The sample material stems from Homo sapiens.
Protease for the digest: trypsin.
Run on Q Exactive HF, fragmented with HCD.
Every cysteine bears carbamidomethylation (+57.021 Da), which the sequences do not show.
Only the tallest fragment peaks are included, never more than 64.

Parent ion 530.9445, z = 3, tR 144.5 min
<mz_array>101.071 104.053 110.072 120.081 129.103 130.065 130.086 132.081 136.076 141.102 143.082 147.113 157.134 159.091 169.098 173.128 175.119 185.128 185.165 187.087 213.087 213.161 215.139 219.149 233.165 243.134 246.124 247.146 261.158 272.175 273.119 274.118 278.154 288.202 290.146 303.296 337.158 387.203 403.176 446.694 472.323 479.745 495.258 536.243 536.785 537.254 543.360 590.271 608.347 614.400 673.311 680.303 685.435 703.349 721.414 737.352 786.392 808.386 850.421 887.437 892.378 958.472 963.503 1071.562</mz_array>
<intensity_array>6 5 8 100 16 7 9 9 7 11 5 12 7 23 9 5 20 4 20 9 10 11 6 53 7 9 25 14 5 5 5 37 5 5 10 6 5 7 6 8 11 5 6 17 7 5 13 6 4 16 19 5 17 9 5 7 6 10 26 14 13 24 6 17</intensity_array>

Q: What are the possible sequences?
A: VFSWLATLHGSNMK
Confidence: secure
Other contenders: none close

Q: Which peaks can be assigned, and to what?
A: immonium M = 104.05 | immonium H = 110.07 | immonium F = 120.08 | y1-18 = 129.10 | y1-17 = 130.09 | y1 = 147.11 | internal LA-28 = 157.13 | immonium W = 159.09 | internal LA = 185.13 | internal TL = 215.14 | a2 = 219.15 | internal SW-28 = 246.12 | b2 = 247.15 | internal SW = 274.12 | y2 = 278.15 | y6^2 = 337.16 | internal SWL = 387.20 | y9^2 = 479.75 | y5 = 536.24 | y6 = 673.31 | y7 = 786.39 | y8 = 887.44 | y9 = 958.47 | y10 = 1071.56
Further peaks fit a co-eluting peptide: LEQPDPGAVAAAAILR [z=3] - y1 = 175.12 | b2 = 243.13 | y2 = 288.20 | y4 = 472.32 | y5 = 543.36 | y6 = 614.40 | y7 = 685.44 | b8 = 808.39